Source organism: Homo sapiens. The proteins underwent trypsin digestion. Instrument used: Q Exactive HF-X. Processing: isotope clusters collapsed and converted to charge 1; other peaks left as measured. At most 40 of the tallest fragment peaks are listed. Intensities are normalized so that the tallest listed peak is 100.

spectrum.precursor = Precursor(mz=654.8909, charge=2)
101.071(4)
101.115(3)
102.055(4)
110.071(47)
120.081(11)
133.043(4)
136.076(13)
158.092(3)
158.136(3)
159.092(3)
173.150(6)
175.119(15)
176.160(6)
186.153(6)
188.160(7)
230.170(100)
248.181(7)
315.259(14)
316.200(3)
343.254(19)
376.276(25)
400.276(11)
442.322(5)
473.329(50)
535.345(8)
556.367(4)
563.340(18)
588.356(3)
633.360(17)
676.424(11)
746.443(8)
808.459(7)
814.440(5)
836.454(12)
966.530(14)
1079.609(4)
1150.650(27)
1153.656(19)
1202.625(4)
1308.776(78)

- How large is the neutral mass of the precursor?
  First m/z − 1.00728, then × 2: 1307.767 Da.

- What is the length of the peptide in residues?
  7 residues long.

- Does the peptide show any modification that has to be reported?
  Yes, this peptide carries a TMT 6/10/11-plex tag on the N-terminus, carbamidomethylation on C5 and a TMT 6/10/11-plex tag on K7.

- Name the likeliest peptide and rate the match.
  {"[TMT6plex]-IGYLC[Carbamidomethyl]PK[TMT6plex]": 0.99}

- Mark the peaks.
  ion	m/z
immonium C(cam)	133.043
immonium Y	136.076
intact tag	230.170
a1	315.259
b1	343.254
y1	376.276
b2	400.276
y2	473.329
a3	535.345
b3	563.340
y3	633.360
b4	676.424
y4	746.443
a5	808.459
b5	836.454
y6	966.530
precursor	1308.776